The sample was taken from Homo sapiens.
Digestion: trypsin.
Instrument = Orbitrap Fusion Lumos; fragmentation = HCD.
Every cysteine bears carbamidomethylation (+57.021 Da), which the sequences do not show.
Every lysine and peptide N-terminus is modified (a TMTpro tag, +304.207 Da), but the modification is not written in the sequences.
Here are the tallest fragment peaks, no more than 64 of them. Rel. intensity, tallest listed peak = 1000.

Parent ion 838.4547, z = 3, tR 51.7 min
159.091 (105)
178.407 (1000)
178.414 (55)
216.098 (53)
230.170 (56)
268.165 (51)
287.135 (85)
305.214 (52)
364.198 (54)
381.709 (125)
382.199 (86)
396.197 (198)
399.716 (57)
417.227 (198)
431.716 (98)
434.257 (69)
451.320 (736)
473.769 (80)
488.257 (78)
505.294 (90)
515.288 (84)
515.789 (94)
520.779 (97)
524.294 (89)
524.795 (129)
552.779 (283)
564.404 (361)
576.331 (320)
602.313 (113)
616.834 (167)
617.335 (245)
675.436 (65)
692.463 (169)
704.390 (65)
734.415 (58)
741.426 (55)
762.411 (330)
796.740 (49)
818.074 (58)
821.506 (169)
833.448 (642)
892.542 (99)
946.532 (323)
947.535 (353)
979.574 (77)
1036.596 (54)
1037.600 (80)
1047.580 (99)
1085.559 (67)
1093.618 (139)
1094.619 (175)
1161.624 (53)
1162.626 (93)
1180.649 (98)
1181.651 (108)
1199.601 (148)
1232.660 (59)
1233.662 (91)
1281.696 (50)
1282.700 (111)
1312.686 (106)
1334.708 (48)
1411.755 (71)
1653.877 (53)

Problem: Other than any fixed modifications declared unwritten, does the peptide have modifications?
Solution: The answer is no.

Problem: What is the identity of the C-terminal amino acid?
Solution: Lysine, i.e. K.

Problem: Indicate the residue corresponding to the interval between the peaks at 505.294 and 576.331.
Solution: The gap amounts to 71.037; the matching residue is alanine (A) at residue mass 71.037.

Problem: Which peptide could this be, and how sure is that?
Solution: EAAWAITNATSGGSAEQIK
Estimated confidence: near certain, 99%

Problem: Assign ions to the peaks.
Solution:
159.091: immonium W
216.098: int TN
287.135: int TNA
305.214: cleaved tag
434.257: b1
451.320: y1
505.294: b2
564.404: y2
576.331: b3
675.436: y3-NH3
692.463: y3
734.415: a4
762.411: b4
821.506: y4
833.448: b5
892.542: y5
946.532: b6
947.535: b6 isotope
979.574: y6
1036.596: y7
1047.580: b7
1093.618: y8
1094.619: y8 isotope
1161.624: b8
1180.649: y9
1181.651: y9 isotope
1232.660: b9
1281.696: y10

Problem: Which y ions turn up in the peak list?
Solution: y1, y2, y3, y4, y5, y6, y7, y8, y9 and y10.

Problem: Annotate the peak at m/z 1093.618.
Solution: The peak at m/z 1093.618 comes from y8, that is, the last 8 residues (GGSAEQIK), charge 1+.

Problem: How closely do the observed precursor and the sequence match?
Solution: m/z calculated: 838.4546. Resulting error: +0.2 ppm.

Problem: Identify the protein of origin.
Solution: Importin subunit alpha-5 (KPNA1, P52294), residues 399 to 417.